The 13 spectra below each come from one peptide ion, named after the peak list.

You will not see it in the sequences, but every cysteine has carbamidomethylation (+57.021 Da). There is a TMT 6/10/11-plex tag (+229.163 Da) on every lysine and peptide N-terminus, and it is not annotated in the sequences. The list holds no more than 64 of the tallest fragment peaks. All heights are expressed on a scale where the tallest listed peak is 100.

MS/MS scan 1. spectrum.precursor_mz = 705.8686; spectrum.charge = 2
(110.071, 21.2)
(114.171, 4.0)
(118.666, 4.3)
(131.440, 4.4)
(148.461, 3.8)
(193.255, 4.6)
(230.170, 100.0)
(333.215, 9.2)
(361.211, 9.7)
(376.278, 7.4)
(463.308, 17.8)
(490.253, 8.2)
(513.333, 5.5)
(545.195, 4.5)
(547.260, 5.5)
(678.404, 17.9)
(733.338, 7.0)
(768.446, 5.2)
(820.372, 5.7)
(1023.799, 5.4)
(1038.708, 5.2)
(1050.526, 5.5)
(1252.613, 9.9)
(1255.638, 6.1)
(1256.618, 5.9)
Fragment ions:
376.278: y1 +K
463.308: y2 +S
678.404: y4 +SQ
1050.526: y7 +ENE
361.211: b1 +M
490.253: b2 +E
733.338: b4 +NE
820.372: b5 +S
333.215: a1
230.170: whole tag
ID: MENESQSK (99%)
Elemental formula: C52[13C]8H101N13[15N]2O21S | Share of listed intensity explained: 66%

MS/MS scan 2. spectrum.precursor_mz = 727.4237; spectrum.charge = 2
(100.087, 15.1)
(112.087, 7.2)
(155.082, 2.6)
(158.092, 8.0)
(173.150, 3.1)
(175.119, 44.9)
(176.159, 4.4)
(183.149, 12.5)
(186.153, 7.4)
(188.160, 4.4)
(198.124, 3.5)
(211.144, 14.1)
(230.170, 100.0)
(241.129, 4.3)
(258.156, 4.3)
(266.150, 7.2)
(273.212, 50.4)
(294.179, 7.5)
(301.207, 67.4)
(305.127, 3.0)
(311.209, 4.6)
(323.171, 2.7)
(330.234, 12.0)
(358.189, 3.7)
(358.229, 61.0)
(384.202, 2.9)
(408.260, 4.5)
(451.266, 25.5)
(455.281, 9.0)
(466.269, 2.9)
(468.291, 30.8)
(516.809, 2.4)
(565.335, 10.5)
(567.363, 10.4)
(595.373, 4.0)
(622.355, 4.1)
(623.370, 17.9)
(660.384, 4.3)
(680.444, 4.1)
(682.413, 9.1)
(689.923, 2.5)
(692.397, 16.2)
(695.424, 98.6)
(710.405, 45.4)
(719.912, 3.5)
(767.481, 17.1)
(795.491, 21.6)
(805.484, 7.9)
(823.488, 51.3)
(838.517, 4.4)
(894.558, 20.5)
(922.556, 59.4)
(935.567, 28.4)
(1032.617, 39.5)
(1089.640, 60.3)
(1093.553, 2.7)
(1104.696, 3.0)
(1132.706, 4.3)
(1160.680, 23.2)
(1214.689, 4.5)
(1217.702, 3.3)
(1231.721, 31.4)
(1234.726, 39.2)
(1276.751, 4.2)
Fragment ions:
175.119: y1 +R
301.207: b1 +A
358.229: b2 +G
455.281: b3 +P
623.370: b5 +PA
710.405: b6 +S
823.488: b7 +I
922.556: b8 +V
158.092: y1-NH3
258.156: y2-CH4SO
305.127: y2-NH3
468.291: y4-CH4SO
567.363: y5-CH4SO
680.444: y6-CH4SO
767.481: y7-CH4SO
838.517: y8-CH4SO
935.567: y9-CH4SO
1032.617: y10-CH4SO
1089.640: y11-CH4SO
692.397: b6-H2O
805.484: b7-H2O
273.212: a1
330.234: a2
595.373: a5
682.413: a6
795.491: a7
894.558: a8
695.424: prec-CH4SO++
266.150: int PPA
323.171: int GPPA
466.269: int PPASI
565.335: int PPASIV
112.087: R-NH3 immonium
230.170: whole tag
ID: AGPPASIVPLM(ox)R (99%)
Elemental formula: C62[13C]4H113N16[15N]O17S | Share of listed intensity explained: 79%

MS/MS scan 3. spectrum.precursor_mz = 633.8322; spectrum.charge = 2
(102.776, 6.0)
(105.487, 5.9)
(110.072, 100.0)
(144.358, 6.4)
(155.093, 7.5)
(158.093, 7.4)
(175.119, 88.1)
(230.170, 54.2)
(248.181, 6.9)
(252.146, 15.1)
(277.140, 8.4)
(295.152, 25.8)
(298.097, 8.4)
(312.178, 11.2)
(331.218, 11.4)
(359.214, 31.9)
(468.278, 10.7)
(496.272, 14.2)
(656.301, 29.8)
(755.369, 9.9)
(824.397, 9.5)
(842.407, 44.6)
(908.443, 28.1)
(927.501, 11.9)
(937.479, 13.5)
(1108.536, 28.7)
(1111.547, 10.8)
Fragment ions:
175.119: y1 +R
312.178: y2 +H
908.443: y7
359.214: b1 +E
496.272: b2 +H
656.301: b3 +C
755.369: b4 +V
842.407: b5 +S
158.093: y1-NH3
295.152: y2-NH3
824.397: b5-H2O
937.479: b6-H2O
331.218: a1
468.278: a2
298.097: int HC
110.072: H immonium
230.170: whole tag
ID: EHCVSIHR (99%)
Elemental formula: C50[13C]4H88N17[15N]O15S | Share of listed intensity explained: 82%

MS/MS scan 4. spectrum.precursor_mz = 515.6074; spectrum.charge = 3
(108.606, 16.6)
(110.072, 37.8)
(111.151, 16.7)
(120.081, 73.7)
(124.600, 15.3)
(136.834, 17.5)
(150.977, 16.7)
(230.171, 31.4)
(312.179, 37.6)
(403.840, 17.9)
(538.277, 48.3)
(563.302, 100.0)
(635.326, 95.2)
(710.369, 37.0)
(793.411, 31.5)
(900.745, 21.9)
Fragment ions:
312.179: y2 +HR
538.277: y4 +PE
635.326: y5 +P
563.302: b3 +EGF
710.369: b4 +F
793.411: b5-H2O
110.072: H immonium
120.081: F immonium
230.171: whole tag
ID: EGFFTVPPEHR (99%)
Elemental formula: C69[13C]4H106N17[15N]O19 | Share of listed intensity explained: 80%

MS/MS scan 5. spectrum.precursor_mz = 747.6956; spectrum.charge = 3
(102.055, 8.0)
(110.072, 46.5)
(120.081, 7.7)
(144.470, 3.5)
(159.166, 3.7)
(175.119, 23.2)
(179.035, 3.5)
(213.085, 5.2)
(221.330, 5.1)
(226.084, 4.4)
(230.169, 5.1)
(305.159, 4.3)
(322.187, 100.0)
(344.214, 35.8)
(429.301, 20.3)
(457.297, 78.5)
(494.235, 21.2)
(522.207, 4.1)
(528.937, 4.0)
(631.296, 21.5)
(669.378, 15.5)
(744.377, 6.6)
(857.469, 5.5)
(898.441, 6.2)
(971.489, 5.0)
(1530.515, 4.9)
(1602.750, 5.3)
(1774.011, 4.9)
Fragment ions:
175.119: y1 +R
322.187: y2 +F
494.235: y4 +GD
631.296: y5 +H
744.377: y6 +I
857.469: y7 +L
344.214: b1 +N
457.297: b2 +L
669.378: b4 +PD
898.441: b6 +ND
305.159: y2-NH3
429.301: a2
213.085: int PD
102.055: E immonium
110.072: H immonium
120.081: F immonium
230.169: whole tag
ID: NLPDNDNEENLIHGDFR (99%)
Elemental formula: C92[13C]4H146N27[15N]O34 | Share of listed intensity explained: 89%

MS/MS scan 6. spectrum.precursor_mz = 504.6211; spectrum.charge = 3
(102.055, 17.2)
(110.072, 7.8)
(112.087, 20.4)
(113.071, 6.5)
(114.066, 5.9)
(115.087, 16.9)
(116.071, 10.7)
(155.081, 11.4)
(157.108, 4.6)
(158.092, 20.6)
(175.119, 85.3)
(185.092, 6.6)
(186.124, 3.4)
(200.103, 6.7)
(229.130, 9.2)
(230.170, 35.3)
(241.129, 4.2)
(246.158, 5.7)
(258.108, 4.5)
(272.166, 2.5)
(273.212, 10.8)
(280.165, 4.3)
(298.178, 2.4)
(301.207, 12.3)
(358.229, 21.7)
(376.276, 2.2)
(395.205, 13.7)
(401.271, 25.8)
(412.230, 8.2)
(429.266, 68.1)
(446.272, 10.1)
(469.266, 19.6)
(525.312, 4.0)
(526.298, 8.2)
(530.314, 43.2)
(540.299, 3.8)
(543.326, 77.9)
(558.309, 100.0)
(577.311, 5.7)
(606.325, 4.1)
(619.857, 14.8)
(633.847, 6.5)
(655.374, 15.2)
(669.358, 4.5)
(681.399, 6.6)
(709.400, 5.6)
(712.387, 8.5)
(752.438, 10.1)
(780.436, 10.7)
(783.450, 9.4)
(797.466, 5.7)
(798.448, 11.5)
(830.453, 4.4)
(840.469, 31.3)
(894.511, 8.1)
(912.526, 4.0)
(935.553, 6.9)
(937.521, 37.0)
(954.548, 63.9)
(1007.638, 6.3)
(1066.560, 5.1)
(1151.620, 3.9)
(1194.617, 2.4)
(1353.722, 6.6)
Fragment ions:
175.119: y1 +R
246.158: y2 +A
446.272: y4 +SL
543.326: y5 +P
272.166: y5++
954.548: y9
606.325: y12++ +GAE
301.207: b1 +A
358.229: b2 +G
429.266: b3 +A
558.309: b4 +E
712.387: b6 +PG
577.311: b10++
157.108: y1-H2O
158.092: y1-NH3
229.130: y2-NH3
525.312: y5-H2O
526.298: y5-NH3
783.450: y7-NH3
840.469: y8-NH3
937.521: y9-NH3
469.266: y9-NH3++
1066.560: y10-NH3
1194.617: y12-NH3
540.299: b4-H2O
273.212: a1
401.271: a3
530.314: a4
155.081: int PG
185.092: int PS
258.108: int GAE
280.165: int PSL-H2O
298.178: int PSL
412.230: int PGTR
102.055: E immonium
112.087: R-NH3 immonium
230.170: whole tag
ID: AGAEPGTRPSLAR (99%)
Elemental formula: C61[13C]4H111N20[15N]O20 | Share of listed intensity explained: 79%

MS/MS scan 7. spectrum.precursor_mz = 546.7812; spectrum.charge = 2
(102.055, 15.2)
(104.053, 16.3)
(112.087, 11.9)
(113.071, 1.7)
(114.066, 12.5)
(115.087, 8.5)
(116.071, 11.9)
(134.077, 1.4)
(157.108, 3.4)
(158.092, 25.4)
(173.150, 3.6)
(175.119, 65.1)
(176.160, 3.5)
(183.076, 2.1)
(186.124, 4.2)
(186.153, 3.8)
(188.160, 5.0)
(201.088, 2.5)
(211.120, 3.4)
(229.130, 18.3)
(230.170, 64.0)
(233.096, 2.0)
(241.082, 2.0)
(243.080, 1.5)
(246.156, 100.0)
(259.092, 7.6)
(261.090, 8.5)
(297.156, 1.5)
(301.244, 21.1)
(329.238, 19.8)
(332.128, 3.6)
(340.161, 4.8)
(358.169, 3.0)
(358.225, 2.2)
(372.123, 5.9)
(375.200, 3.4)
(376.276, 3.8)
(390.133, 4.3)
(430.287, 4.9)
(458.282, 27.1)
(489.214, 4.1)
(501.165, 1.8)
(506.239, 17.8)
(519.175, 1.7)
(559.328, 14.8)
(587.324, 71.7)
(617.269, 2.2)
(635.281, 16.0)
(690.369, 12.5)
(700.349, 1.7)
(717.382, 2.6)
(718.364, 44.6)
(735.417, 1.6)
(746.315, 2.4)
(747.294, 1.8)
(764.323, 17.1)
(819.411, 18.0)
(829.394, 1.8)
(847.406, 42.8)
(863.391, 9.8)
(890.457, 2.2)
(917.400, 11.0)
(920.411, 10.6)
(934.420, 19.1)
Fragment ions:
175.119: y1 +R
246.156: y2 +A
375.200: y3 +E
506.239: y4 +M
635.281: y5 +E
764.323: y6 +E
329.238: b1 +V
458.282: b2 +E
587.324: b3 +E
718.364: b4 +M
847.406: b5 +E
157.108: y1-H2O
158.092: y1-NH3
229.130: y2-NH3
358.169: y3-NH3
489.214: y4-NH3
617.269: y5-H2O
746.315: y6-H2O
747.294: y6-NH3
700.349: b4-H2O
829.394: b5-H2O
301.244: a1
430.287: a2
559.328: a3
690.369: a4
819.411: a5
183.076: int EA-H2O
201.088: int EA
233.096: int EM-CO
241.082: int EE-H2O
243.080: int EM-H2O
259.092: int EE
261.090: int EM
332.128: int MEA
372.123: int EEM-H2O
390.133: int EEM
519.175: int EEME
102.055: E immonium
104.053: M immonium
112.087: R-NH3 immonium
230.170: whole tag
ID: VEEMEAR (99%)
Elemental formula: C42[13C]4H78N11[15N]O16S | Share of listed intensity explained: 84%

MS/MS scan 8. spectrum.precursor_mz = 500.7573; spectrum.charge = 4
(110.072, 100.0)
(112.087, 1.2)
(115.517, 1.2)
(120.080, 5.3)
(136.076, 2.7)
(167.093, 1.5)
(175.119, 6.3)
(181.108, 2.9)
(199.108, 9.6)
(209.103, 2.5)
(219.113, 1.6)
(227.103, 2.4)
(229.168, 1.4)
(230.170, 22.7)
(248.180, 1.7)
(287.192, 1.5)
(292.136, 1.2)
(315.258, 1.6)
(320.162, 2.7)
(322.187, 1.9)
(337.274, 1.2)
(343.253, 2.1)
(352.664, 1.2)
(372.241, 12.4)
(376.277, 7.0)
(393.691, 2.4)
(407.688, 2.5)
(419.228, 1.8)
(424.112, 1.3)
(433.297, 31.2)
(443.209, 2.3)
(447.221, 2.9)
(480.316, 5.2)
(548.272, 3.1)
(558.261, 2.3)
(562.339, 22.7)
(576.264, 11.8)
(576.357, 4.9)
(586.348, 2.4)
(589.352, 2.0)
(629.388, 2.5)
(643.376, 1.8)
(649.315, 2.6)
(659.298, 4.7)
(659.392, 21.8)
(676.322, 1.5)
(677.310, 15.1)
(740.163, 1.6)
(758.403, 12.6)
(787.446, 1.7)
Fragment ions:
376.277: y1 +K
433.297: y2 +G
562.339: y3 +E
659.392: y4 +P
287.192: b1 +G
447.221: b2 +C
576.264: b3 +E
677.310: b4 +T
407.688: b5++ +H
443.209: b6++ +A
659.298: b4-H2O
419.228: a2
548.272: a3
649.315: a4
181.108: int HA-CO
199.108: int PE-CO
209.103: int HA
219.113: int AF
227.103: int PE
320.162: int AFT
110.072: H immonium
120.080: F immonium
230.170: whole tag
ID: GCETHAFTAHPEGK (99%)
Elemental formula: C81[13C]8H136N22[15N]2O26S | Share of listed intensity explained: 78%

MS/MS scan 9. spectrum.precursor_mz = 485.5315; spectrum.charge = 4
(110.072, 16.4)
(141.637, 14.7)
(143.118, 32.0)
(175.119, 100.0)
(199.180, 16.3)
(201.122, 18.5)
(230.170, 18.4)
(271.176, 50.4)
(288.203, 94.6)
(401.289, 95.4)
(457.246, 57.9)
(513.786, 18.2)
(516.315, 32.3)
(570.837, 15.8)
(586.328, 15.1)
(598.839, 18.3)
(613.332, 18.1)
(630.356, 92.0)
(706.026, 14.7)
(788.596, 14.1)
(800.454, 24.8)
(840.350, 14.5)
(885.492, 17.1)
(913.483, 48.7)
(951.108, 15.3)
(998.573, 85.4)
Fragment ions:
175.119: y1 +R
288.203: y2 +I
401.289: y3 +I
516.315: y4 +D
630.356: y5 +N
800.454: y7 +GI
570.837: y10++ +NII
913.483: b5
457.246: b5++
513.786: b6++ +I
598.839: b8++ +IG
271.176: y2-NH3
613.332: y5-NH3
885.492: a5
110.072: H immonium
230.170: whole tag
ID: FRHENIIGINDIIR (99%)
Elemental formula: C84[13C]4H144N25[15N]O23 | Share of listed intensity explained: 75%

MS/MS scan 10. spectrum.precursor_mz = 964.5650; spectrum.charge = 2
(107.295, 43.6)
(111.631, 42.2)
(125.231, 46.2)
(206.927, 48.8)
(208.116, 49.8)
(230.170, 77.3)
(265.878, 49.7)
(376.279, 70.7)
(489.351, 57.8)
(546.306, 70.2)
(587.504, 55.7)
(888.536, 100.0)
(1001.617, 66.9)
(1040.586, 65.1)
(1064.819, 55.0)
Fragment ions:
376.279: y1 +K
489.351: y2 +L
888.536: y6
1001.617: y7 +L
546.306: b3 +TNT
1040.586: b8
230.170: whole tag
ID: TNTPQGVLPSSQLK (90%)
Elemental formula: C79[13C]8H148N20[15N]2O26 | Share of listed intensity explained: 57%

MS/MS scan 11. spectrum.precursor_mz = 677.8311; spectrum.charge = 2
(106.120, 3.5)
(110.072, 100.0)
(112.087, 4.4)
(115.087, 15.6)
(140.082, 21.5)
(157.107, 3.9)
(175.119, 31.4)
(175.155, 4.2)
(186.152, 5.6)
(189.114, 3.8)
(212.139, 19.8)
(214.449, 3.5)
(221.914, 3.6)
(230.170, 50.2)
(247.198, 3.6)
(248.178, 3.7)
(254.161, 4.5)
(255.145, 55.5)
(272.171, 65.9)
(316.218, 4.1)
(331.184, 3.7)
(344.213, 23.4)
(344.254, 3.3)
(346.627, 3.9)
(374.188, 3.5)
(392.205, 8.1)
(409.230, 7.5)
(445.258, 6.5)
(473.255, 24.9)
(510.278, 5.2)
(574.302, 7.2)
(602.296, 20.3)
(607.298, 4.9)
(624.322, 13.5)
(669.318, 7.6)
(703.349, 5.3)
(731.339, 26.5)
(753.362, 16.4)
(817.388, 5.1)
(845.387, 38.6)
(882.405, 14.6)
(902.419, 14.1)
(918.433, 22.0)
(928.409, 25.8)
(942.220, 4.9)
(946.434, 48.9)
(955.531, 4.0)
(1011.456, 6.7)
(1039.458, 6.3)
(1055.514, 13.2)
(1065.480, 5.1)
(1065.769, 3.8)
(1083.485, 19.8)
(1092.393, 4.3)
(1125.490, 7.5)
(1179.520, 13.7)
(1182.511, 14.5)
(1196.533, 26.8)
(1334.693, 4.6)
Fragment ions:
175.119: y1 +R
272.171: y2 +P
409.230: y3 +H
510.278: y4 +T
624.322: y5 +N
753.362: y6 +E
882.405: y7 +E
1011.456: y8 +E
344.213: b1 +N
473.255: b2 +E
602.296: b3 +E
731.339: b4 +E
845.387: b5 +N
946.434: b6 +T
1083.485: b7 +H
157.107: y1-H2O
254.161: y2-H2O
255.145: y2-NH3
392.205: y3-NH3
607.298: y5-NH3
1065.480: b7-H2O
316.218: a1
445.258: a2
574.302: a3
703.349: a4
817.388: a5
918.433: a6
669.318: prec-NH3++
110.072: H immonium
112.087: R-NH3 immonium
230.170: whole tag
ID: NEEENTHPR (99%)
Elemental formula: C52[13C]4H88N17[15N]O21 | Share of listed intensity explained: 73%

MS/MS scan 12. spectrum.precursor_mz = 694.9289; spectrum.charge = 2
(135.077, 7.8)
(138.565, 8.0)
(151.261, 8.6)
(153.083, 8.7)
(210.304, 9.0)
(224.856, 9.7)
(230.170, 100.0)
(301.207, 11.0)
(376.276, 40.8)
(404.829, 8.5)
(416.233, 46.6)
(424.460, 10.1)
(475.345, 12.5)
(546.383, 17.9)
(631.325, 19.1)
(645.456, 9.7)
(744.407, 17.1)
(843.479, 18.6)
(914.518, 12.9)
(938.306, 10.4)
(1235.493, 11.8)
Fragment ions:
376.276: y1 +K
475.345: y2 +V
546.383: y3 +A
645.456: y4 +V
301.207: b1 +A
416.233: b2 +D
631.325: b4 +NT
744.407: b5 +L
843.479: b6 +V
914.518: b7 +A
230.170: whole tag
ID: ADNTLVAVK (99%)
Elemental formula: C56[13C]8H111N13[15N]2O18 | Share of listed intensity explained: 77%

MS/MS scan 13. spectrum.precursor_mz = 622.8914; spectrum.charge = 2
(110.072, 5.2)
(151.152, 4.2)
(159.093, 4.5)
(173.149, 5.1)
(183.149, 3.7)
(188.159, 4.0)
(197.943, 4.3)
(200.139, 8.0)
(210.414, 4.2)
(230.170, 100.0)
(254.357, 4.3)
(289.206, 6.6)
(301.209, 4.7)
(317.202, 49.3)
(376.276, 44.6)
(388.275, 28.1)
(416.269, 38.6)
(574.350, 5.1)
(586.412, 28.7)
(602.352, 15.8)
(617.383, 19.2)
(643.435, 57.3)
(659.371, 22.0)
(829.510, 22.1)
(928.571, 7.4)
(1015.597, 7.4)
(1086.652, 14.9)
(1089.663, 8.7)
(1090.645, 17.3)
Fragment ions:
376.276: y1 +K
586.412: y3 +PL
643.435: y4 +G
829.510: y5 +W
928.571: y6 +V
317.202: b1 +S
416.269: b2 +V
602.352: b3 +W
659.371: b4 +G
289.206: a1
388.275: a2
574.350: a3
159.093: W immonium
230.170: whole tag
ID: SVWGPLK (98%)
Elemental formula: C54[13C]8H99N11[15N]2O13 | Share of listed intensity explained: 79%

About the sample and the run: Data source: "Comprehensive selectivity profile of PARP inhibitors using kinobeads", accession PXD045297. Sample species: Homo sapiens. The enzyme used for digestion was trypsin.